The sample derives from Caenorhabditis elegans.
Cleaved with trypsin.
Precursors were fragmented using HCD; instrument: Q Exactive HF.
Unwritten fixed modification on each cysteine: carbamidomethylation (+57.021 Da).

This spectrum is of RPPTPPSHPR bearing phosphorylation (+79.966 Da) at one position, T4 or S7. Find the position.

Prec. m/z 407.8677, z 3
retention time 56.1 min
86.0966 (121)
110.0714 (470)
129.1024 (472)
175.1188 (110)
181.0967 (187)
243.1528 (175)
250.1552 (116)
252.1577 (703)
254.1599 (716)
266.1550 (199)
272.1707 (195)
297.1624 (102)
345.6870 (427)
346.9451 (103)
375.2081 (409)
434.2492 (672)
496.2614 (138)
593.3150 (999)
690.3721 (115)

Evidence: y6^2+ at 345.6870, y4 at 496.2614 and y5 at 593.3150. Fits T4. Does not fit S7. Modified at T4: RPPT(ph)PPSHPR.

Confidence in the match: 0.99
Peak assignments: 175.1188 y1, 272.1707 y2, 496.2614 y4, 593.3150 y5, 297.1624 y5^2+, 690.3721 y6, 345.6870 y6^2+, 254.1599 b2, 434.2492 b4-98, 266.1550 b5-98^2+, 375.2081 parent-98^3+, 110.0714 immonium H